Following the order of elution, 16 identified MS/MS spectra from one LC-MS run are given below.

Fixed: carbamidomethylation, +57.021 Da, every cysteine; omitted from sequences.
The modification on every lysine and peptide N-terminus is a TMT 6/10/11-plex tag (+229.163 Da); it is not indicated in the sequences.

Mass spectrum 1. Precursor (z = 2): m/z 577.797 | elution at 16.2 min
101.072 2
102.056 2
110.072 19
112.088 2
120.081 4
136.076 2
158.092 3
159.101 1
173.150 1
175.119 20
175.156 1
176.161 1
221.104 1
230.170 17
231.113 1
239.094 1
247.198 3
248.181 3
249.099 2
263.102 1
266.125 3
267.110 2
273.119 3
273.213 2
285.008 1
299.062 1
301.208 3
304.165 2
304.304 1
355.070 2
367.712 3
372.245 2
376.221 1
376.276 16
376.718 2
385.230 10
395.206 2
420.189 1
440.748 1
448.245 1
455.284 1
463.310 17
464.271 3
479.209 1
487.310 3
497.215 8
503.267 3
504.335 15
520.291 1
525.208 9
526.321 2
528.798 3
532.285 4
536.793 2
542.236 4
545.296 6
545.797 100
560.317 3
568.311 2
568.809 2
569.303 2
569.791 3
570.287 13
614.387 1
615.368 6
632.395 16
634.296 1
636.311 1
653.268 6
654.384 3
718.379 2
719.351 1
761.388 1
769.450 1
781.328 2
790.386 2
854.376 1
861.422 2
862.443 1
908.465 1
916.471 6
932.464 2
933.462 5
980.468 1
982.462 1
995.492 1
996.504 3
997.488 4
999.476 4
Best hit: AAM[+15.9949]AQFDR (0.90)
Measured neutral mass: 1153.579 Da
Assigned peaks: 545.797 precursor-CH4SO^2, 175.119 y1, 230.170 cleaved tag, 916.471 b7-CH4SO, 120.081 Imm-F, 301.208 b1, 158.092 y1-NH3, 273.119 y2-NH3, 273.213 a1, 790.386 y7-CH4SO, 112.088 Imm-R-NH3, 101.072 Imm-Q, 372.245 b2, 526.321 b4-CH4SO, 718.379 b5, 980.468 b7, 636.311 y5, 420.189 y3-NH3, 455.284 b3-CH4SO, 719.351 y6-CH4SO, 854.376 y7

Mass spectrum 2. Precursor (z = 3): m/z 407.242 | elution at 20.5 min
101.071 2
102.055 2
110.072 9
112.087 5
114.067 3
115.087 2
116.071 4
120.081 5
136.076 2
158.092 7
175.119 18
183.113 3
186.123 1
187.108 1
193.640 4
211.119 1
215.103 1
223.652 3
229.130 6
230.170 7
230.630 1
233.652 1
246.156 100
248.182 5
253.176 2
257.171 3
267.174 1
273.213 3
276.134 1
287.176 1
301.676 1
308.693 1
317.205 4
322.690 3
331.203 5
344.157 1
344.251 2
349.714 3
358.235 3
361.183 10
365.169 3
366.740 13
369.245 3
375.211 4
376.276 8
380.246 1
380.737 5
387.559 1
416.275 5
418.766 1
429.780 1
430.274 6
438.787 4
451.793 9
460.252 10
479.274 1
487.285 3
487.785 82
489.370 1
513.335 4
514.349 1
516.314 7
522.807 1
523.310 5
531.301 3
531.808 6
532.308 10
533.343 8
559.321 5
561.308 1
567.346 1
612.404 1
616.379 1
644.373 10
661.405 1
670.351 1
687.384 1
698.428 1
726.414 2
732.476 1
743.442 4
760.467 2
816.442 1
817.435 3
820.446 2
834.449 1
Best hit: RFQVVDAR (0.99)
Measured neutral mass: 1218.704 Da
Assigned peaks: 246.156 y2, 487.785 b6^2, 175.119 y1, 644.373 b3-NH3, 361.183 y3, 460.252 y4, 533.343 b2, 230.170 cleaved tag, 158.092 y1-NH3, 516.314 b2-NH3, 430.274 b5^2, 229.130 y2-NH3, 120.081 Imm-F, 380.737 b4^2, 112.087 Imm-R-NH3, 559.321 y5, 331.203 b3^2, 743.442 b4-NH3, 193.640 b1^2, 322.690 b3-NH3^2, 101.071 Imm-Q, 760.467 b4, 816.442 y7-H2O, 187.108 int. VD-CO, 670.351 y6-NH3, 344.157 y3-NH3, 834.449 y7, 661.405 b3, 215.103 int. VD, 687.384 y6, 276.134 int. FQ, 230.630 y4^2, 267.174 b2^2, 732.476 a4, 479.274 b6-NH3^2

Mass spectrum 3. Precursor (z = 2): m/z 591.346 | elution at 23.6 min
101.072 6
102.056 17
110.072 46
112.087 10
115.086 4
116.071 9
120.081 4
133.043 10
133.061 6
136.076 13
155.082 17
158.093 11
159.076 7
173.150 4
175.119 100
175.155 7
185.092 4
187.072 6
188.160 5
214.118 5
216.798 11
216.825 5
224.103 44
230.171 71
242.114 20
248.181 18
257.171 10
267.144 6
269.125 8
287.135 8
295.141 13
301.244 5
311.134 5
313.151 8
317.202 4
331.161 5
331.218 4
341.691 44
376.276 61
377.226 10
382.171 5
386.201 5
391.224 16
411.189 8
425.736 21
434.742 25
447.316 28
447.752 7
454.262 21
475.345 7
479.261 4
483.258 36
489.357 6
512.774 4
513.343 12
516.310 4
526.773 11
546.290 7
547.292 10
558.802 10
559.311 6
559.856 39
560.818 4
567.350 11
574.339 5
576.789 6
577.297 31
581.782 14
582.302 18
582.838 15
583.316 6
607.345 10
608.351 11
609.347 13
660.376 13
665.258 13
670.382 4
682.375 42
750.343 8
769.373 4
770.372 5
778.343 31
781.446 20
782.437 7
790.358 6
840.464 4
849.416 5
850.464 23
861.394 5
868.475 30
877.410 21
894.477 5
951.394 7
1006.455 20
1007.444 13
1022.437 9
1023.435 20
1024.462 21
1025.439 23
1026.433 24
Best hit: TSELPHLR (0.90)
Measured neutral mass: 1180.677 Da
Assigned peaks: 175.119 y1, 230.171 cleaved tag, 110.072 Imm-H, 102.056 Imm-E, 582.838 precursor-NH3^2, 660.376 b4, 158.093 y1-NH3, 112.087 Imm-R-NH3, 547.292 b3, 447.752 b6^2, 331.218 b1

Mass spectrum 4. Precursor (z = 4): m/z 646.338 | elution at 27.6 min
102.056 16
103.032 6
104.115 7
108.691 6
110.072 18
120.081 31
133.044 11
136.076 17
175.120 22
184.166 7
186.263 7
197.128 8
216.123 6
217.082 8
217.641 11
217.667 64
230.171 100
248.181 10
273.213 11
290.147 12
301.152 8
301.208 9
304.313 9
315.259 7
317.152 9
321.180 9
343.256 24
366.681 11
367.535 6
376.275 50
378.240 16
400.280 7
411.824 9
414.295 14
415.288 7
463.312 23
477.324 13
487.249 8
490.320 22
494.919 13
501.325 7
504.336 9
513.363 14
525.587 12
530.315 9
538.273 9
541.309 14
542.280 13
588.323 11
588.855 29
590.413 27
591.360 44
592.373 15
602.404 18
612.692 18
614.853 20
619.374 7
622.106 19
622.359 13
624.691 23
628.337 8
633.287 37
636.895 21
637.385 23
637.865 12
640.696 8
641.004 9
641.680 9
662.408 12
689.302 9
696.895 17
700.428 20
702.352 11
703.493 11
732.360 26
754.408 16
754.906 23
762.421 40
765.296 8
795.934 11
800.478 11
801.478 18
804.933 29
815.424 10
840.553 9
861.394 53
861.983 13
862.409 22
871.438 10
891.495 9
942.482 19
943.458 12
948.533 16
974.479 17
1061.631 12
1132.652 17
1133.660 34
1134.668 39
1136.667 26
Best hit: ENCVELTDTDGKPSDSK (0.99)
Measured neutral mass: 2581.323 Da
Assigned peaks: 230.171 cleaved tag, 861.394 b5, 376.275 y1, 762.421 y5, 633.287 b3, 588.855 y7^2, 804.933 y11^2, 732.360 b4, 463.312 y2, 754.906 y10^2 13C, 974.479 b6, 696.895 y9^2, 754.408 y10^2, 102.056 Imm-E, 637.865 y8-NH3^2, 795.934 y11-H2O^2, 133.044 Imm-C(cam), 530.315 int. DGK

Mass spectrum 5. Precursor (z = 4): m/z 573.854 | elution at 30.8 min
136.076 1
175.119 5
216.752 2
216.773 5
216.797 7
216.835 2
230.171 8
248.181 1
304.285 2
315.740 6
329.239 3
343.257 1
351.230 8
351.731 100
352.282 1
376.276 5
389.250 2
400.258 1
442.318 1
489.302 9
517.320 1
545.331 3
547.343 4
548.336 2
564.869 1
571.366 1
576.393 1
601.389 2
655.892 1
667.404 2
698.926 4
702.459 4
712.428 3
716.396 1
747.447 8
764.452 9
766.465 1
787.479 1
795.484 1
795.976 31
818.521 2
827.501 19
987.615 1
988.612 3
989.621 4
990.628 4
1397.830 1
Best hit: KDPPPKDPVIETIR (0.90)
Measured neutral mass: 2291.387 Da
Assigned peaks: 351.731 b2^2, 795.976 y12^2, 827.501 y7, 764.452 int. PPPKD, 489.302 b7^3, 230.171 cleaved tag, 747.447 y11^2, 175.119 y1, 698.926 y10^2, 702.459 b2, 712.428 y6-H2O, 389.250 y3, 766.465 int. PKDPV, 400.258 b3^2

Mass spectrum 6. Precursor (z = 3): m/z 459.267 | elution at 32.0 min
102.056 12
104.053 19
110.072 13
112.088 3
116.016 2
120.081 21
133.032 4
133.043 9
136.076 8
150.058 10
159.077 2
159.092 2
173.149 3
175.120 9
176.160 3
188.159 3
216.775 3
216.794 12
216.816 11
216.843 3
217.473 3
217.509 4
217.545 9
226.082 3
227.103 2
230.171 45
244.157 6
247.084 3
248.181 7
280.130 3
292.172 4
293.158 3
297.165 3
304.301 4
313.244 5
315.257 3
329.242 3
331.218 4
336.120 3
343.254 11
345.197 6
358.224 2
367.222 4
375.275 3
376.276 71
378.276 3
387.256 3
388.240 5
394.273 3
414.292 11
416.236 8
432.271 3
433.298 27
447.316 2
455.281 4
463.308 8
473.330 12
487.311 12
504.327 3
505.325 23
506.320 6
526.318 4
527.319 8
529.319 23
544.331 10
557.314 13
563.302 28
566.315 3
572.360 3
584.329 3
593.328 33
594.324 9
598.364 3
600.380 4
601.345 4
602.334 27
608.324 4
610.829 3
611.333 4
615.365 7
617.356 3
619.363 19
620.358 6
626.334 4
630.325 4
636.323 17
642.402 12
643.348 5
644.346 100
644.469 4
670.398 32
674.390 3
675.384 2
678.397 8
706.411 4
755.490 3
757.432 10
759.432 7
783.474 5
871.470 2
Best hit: LADDLNEK (0.99)
Measured neutral mass: 1374.779 Da
Assigned peaks: 644.346 b4, 376.276 y1, 230.171 cleaved tag, 602.334 y3-NH3, 505.325 y2, 529.319 b3, 619.363 y3, 487.311 y2-H2O, 102.056 Imm-E, 414.292 b2, 343.254 b1, 757.432 b5, 244.157 y2-H2O^2, 626.334 b4-H2O, 601.345 y3-H2O, 315.257 a1, 871.470 b6

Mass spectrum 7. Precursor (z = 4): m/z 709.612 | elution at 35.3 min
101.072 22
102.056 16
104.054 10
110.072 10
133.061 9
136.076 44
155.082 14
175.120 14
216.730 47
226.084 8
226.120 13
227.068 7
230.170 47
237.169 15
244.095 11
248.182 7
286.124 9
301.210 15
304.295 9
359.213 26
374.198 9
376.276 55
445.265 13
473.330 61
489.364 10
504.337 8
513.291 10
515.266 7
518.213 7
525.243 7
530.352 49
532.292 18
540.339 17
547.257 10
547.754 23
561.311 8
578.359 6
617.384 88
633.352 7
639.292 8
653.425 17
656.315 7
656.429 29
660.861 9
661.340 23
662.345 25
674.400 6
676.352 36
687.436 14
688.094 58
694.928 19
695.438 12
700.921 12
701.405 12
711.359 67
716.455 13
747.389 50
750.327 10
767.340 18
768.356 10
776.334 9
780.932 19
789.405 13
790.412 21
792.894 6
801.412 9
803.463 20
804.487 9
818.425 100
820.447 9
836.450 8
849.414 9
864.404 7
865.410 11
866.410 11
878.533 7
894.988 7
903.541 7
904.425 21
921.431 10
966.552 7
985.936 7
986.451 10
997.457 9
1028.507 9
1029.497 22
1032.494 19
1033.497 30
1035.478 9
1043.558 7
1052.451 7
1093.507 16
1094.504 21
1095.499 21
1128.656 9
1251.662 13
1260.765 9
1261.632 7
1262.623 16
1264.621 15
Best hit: EPGYAAPGAGNQNQPGMYSVSGPK (0.99)
Measured neutral mass: 2834.419 Da
Assigned peaks: 818.425 b6, 617.384 y4, 473.330 y2, 376.276 y1, 747.389 b5, 530.352 y3, 230.170 cleaved tag, 136.076 Imm-Y, 676.352 b4, 359.213 b1, 101.072 Imm-Q, 102.056 Imm-E, 237.169 y2^2, 226.120 int. APG, 1251.662 y10, 716.455 y5, 513.291 b3, 104.054 Imm-M, 286.124 int. PGM, 525.243 int. PGAGNQ, 966.552 y7

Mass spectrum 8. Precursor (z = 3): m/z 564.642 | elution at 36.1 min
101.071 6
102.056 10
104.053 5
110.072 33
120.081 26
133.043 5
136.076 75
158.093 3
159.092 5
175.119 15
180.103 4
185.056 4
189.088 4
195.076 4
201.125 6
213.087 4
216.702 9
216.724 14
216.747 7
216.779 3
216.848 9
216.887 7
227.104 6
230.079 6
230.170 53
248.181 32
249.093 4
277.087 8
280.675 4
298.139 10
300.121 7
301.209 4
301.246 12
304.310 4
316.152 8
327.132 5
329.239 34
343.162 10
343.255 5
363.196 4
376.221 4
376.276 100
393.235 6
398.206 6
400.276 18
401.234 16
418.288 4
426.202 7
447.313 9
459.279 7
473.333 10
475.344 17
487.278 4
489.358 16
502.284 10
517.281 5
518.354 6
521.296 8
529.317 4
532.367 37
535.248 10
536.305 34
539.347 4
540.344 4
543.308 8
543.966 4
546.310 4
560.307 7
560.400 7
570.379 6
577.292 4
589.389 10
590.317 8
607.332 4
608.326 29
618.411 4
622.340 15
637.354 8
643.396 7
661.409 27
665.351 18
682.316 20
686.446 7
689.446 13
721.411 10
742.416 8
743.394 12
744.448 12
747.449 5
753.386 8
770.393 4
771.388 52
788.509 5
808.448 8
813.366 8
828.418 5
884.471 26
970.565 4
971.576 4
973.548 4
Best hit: YQSYIM[+15.9949]EGVK (0.99)
Measured neutral mass: 1690.904 Da
Assigned peaks: 376.276 y1, 136.076 Imm-Y, 230.170 cleaved tag, 771.388 b4, 532.367 y3, 608.326 b3, 661.409 y4, 884.471 b5, 475.344 y2, 744.448 y5-CH4SO, 743.394 a4, 102.056 Imm-E, 808.448 y5, 590.317 b3-H2O, 521.296 b2, 543.308 precursor-CH4SO^3, 753.386 b4-H2O, 643.396 y4-H2O, 101.071 Imm-Q, 393.235 b1, 104.053 Imm-M

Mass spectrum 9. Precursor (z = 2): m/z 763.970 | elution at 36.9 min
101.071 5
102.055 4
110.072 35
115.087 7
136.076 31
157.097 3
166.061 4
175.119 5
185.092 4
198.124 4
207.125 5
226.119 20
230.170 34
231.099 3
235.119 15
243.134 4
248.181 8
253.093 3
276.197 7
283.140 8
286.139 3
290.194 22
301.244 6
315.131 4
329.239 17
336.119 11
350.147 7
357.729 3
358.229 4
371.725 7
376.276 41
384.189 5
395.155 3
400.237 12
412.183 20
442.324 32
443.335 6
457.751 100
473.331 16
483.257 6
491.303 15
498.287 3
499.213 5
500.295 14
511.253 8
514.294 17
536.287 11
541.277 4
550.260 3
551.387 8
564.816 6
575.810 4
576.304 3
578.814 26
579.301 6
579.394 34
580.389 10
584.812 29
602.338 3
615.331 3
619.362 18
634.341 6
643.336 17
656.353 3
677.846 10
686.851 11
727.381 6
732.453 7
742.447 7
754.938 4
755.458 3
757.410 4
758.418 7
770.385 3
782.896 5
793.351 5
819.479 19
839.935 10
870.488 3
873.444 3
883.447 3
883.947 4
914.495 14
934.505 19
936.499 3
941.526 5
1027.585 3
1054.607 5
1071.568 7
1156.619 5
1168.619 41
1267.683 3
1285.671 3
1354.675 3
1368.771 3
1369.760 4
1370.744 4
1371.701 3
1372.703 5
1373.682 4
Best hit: QQEAALALPK (0.90)
Measured neutral mass: 1525.925 Da
Assigned peaks: 376.276 y1, 230.170 cleaved tag, 473.331 y2, 941.526 b7, 1054.607 b8, 101.071 Imm-Q, 358.229 b1, 102.055 Imm-E, 757.410 b5, 870.488 b6, 615.331 b3, 755.458 precursor-NH3^2
Apparently also in the isolation window: VLHYGDLEESPQGEVPHDSLQDK, charge 4, m/z 763.39; its peaks: 442.324 b2, 491.303 y2, 619.362 y3, 742.447 b4, 819.479 y5, 914.495 b6, 934.505 y6, 1027.585 b7, 1071.568 y7, 1156.619 b8, 1168.619 y8, 1267.683 y9, 1285.671 b9, 1372.703 b10

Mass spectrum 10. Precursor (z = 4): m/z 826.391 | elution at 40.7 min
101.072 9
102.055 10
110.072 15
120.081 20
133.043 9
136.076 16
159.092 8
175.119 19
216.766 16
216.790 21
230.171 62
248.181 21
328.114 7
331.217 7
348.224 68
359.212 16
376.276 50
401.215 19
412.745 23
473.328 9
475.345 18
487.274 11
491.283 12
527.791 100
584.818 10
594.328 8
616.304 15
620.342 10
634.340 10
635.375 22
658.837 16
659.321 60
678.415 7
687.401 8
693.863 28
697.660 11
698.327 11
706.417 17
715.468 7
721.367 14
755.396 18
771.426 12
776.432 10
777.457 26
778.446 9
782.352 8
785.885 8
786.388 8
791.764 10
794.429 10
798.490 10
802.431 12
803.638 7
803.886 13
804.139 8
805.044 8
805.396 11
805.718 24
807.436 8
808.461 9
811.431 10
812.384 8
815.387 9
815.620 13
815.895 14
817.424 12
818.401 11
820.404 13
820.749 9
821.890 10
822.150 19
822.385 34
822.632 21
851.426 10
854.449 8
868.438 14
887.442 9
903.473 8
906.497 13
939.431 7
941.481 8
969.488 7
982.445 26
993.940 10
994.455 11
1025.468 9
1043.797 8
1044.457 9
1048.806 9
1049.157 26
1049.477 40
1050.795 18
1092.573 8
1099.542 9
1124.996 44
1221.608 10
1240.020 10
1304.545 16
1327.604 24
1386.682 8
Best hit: EQFSFTNEDECVRDFDTEEYRK (0.99)
Measured neutral mass: 3301.535 Da
Assigned peaks: 527.791 y6^2, 348.224 y3^2, 230.171 cleaved tag, 659.321 y13^3, 376.276 y1, 1124.996 b16^2, 1327.604 b9, 412.745 y4^2, 120.081 Imm-F, 136.076 Imm-Y, 1304.545 b19^2, 359.212 b1, 658.837 y8^2, 616.304 y12^3, 868.438 b5, 721.367 b4, 487.274 b2, 697.660 y14^3, 634.340 b3, 102.055 Imm-E, 1240.020 b18^2, 993.940 b14^2, 821.890 precursor-H2O^4, 101.072 Imm-Q, 133.043 Imm-C(cam), 786.388 y10-NH3^2 13C, 785.885 y10-NH3^2, 939.431 y20^3, 331.217 a1, 678.415 y3-NH3, 969.488 b6
Apparently also in the isolation window: YHAAVLTNSAEWEAACVK, charge 3, m/z 826.77; its peaks: 475.345 y2, 635.375 y3, 706.417 y4, 906.497 y6, 1092.573 y7, 1221.608 y8

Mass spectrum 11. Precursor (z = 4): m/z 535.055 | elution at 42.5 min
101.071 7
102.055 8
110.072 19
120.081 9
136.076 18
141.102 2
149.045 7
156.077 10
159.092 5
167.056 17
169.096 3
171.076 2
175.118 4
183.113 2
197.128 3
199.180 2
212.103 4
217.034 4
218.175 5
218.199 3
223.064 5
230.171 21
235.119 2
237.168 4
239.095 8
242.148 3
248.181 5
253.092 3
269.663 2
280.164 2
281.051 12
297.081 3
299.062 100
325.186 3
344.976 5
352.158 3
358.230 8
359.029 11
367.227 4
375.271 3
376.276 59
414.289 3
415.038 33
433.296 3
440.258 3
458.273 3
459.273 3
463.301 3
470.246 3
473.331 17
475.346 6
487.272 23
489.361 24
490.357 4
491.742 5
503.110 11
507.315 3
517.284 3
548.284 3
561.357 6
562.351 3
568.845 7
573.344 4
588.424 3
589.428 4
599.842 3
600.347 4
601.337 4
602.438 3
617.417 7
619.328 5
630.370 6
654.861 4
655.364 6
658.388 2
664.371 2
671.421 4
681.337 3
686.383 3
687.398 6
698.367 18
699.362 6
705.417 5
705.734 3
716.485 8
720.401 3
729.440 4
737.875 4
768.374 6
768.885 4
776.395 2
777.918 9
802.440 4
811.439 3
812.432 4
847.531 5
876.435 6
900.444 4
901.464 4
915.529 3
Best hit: QEPNLQVDHMNLLK (0.99)
Measured neutral mass: 2136.191 Da
Assigned peaks: 376.276 y1, 489.361 y2, 487.272 b2, 230.171 cleaved tag, 110.072 Imm-H, 698.367 b4, 358.230 b1, 716.485 y4, 102.055 Imm-E, 101.071 Imm-Q, 768.374 b11^2, 655.364 y9-NH3^2, 847.531 y5, 600.347 y8^2 13C, 654.861 y9-H2O^2, 599.842 y8^2, 459.273 a2, 811.439 b5, 602.438 y3, 325.186 int. PNL, 681.337 b4-NH3, 470.246 b2-NH3

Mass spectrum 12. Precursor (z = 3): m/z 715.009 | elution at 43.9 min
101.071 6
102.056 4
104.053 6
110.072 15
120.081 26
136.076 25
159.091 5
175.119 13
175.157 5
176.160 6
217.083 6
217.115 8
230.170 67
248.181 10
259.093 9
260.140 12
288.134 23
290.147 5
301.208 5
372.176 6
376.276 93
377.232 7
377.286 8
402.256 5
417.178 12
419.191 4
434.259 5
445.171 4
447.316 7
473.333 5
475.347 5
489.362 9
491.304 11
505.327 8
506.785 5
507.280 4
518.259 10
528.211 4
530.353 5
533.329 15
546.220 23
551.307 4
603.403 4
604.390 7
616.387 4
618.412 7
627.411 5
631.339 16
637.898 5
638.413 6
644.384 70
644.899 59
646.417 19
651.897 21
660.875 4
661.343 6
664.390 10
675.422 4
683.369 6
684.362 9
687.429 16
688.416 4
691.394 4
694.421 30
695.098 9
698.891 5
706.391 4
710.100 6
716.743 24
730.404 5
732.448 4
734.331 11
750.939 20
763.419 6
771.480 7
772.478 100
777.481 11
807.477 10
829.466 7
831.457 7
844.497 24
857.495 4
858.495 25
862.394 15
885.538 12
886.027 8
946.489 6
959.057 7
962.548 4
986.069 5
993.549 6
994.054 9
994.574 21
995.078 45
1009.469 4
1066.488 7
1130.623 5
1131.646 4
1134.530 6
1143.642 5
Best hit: QCTDQFGMDTVLVEDR (0.90)
Measured neutral mass: 2142.005 Da
Assigned peaks: 230.170 cleaved tag, 120.081 Imm-F, 631.339 y5, 862.394 b5, 175.119 y1, 734.331 b4, 518.259 b2, 1066.488 b7, 831.457 y7, 1134.530 y10, 946.489 y8, 101.071 Imm-Q, 104.053 Imm-M, 730.404 y6, 290.147 y2, 419.191 y3, 102.056 Imm-E, 1009.469 b6

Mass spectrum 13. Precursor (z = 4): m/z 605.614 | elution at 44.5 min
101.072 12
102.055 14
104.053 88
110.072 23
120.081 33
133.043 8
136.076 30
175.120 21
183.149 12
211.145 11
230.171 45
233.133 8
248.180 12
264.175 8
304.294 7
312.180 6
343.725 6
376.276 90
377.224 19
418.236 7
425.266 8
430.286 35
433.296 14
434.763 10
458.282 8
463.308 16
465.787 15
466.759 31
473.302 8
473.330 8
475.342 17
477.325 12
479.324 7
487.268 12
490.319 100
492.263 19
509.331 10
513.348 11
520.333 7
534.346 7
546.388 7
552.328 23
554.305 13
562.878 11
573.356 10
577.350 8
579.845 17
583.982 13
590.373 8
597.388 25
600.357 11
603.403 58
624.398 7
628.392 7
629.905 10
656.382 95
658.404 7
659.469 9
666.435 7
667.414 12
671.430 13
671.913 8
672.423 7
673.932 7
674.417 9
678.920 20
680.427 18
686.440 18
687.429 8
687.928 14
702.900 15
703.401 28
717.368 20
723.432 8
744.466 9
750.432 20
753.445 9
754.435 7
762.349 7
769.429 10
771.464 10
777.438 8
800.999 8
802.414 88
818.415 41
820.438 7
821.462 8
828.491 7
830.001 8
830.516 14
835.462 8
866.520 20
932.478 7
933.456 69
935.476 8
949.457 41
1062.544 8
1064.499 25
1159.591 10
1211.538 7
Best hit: KPELVVSYLPPGM[+15.9949]ASK (0.98)
Measured neutral mass: 2418.427 Da
Assigned peaks: 376.276 y1, 104.053 Imm-M, 230.171 cleaved tag, 818.415 y6-NH3, 466.759 y7^2, 136.076 Imm-Y, 597.388 b7-H2O^2, 678.920 b8-H2O^2, 463.308 y2, 687.928 b8^2, 102.055 Imm-E, 513.348 b5^2, 562.878 b6^2, 771.464 y6-CH4SO, 434.763 y7-CH4SO^2, 744.466 b9^2, 835.462 y6, 418.236 y6^2, 534.346 y3
Apparently also in the isolation window: SLPEPLMTYELHR, charge 3, m/z 605.66; its peaks: 175.120 y1, 312.180 y2, 425.266 y3, 430.286 b2, 554.305 y4, 656.382 b4, 717.368 y5, 866.520 b6, 949.457 y7, 1062.544 y8, 1159.591 y9

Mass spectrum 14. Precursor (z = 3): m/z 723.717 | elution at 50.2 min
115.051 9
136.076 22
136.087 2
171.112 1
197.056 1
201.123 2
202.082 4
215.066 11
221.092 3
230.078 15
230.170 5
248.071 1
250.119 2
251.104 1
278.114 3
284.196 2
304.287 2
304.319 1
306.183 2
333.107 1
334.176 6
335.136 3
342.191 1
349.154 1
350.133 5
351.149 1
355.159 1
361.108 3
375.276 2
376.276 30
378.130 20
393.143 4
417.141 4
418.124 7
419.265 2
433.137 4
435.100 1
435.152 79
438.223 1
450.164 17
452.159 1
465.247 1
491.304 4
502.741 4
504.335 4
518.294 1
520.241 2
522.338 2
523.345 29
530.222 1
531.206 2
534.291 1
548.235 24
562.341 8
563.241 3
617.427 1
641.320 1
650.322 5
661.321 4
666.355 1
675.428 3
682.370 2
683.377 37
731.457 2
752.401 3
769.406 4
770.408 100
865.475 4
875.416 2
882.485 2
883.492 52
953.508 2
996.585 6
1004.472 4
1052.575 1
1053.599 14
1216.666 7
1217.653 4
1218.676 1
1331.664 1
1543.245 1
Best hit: LM[+15.9949]CPQEIVDYIADK (0.90)
Measured neutral mass: 2168.129 Da
Assigned peaks: 683.377 b4-CH4SO, 376.276 y1, 136.076 Imm-Y, 562.341 y3, 230.170 cleaved tag, 650.322 b3, 491.304 y2, 1004.472 b6, 675.428 y4, 953.508 y6, 875.416 b5, 1331.664 b9, 1052.575 y7

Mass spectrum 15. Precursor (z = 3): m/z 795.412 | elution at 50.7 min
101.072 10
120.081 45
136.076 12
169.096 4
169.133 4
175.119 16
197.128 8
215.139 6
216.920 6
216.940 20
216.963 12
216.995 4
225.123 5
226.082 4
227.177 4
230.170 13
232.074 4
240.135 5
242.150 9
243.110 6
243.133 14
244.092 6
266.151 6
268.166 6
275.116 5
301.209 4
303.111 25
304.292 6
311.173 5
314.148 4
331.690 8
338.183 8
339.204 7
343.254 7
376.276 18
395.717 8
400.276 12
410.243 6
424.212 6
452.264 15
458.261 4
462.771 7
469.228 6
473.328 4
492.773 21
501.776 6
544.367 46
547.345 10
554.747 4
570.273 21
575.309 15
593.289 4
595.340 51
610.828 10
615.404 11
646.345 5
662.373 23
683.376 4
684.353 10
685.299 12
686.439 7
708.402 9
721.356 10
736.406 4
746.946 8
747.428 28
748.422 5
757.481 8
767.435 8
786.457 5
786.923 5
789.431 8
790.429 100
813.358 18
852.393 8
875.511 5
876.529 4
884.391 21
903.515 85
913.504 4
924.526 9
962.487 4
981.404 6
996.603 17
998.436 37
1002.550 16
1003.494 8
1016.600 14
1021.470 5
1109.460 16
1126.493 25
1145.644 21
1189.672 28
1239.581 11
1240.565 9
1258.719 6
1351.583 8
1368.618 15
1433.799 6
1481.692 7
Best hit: AVFDQIIELQNAQDTMYR (0.99)
Measured neutral mass: 2383.214 Da
Assigned peaks: 790.429 b5, 903.515 b6, 120.081 Imm-F, 998.436 y8, 1126.493 y9, 662.373 b4, 884.391 y7, 570.273 y4, 1145.644 b8, 813.358 y6, 175.119 y1, 1109.460 y9-NH3, 1368.618 y11, 1016.600 b7, 243.133 int. IE, 230.170 cleaved tag, 400.276 b2, 136.076 Imm-Y, 685.299 y5, 1239.581 y10, 547.345 b3, 101.072 Imm-Q, 242.150 int. QI, 338.183 y2, 1351.583 y11-NH3, 1481.692 y12, 981.404 y8-NH3, 469.228 y3, 244.092 int. DQ, 215.139 int. IE-CO, 243.110 int. QN, 1258.719 b9, 225.123 int. IE-H2O, 554.747 y9-H2O^2, 227.177 int. II, 314.148 int. QNA, 301.209 b1

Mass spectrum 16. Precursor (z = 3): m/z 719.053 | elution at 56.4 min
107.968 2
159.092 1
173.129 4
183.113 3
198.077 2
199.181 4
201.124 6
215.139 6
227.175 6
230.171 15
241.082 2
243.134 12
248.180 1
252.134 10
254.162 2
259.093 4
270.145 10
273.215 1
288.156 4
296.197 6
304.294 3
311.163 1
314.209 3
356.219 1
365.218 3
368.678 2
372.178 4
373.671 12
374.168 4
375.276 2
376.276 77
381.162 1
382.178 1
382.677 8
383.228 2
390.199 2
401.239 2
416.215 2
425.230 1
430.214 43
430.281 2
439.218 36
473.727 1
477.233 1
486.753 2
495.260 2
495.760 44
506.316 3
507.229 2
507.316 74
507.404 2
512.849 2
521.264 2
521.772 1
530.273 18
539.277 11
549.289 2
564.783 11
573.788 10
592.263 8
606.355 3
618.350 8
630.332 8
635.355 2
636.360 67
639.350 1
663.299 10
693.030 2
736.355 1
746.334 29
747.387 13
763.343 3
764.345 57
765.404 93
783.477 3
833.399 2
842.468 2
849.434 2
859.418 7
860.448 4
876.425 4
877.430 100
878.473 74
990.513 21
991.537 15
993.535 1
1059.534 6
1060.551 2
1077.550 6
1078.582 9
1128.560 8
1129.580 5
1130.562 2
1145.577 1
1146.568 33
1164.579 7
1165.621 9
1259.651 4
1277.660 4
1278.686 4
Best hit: CSDATLLSSLLEEMK (0.99)
Measured neutral mass: 2154.137 Da
Assigned peaks: 877.430 b6, 765.404 y4, 376.276 y1, 507.316 y2, 636.360 y3, 764.345 b5, 1146.568 b9-H2O, 746.334 b5-H2O, 990.513 b7, 230.171 cleaved tag, 747.387 y4-H2O, 243.134 int. LE, 663.299 b4, 270.145 int. LSS-H2O, 618.350 y3-H2O, 592.263 b3, 1164.579 b9, 859.418 b6-H2O, 1077.550 b8, 201.124 int. LS, 1059.534 b8-H2O, 227.175 int. LL, 296.197 int. LLS-H2O, 215.139 int. TL, 1259.651 b10-H2O, 1277.660 b10, 372.178 int. LEE, 199.181 int. LL-CO, 259.093 int. EE, 173.129 int. LS-CO, 288.156 int. LSS, 183.113 int. LS-H2O, 314.209 int. LLS, 849.434 a6, 401.239 int. LLSS, 241.082 int. EE-H2O, 254.162 y2^2, 390.199 b1, 356.219 int. LLE, 736.355 a5, 477.233 b2

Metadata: Sample source (organism): Rattus norvegicus. Experimental condition: material: adenohypophysis; multiplexed conditions: negative control and GnRH (gonadorelin) treated. enzyme=trypsin. Mass spectrometer: Q Exactive HF. Fragmentation method: HCD.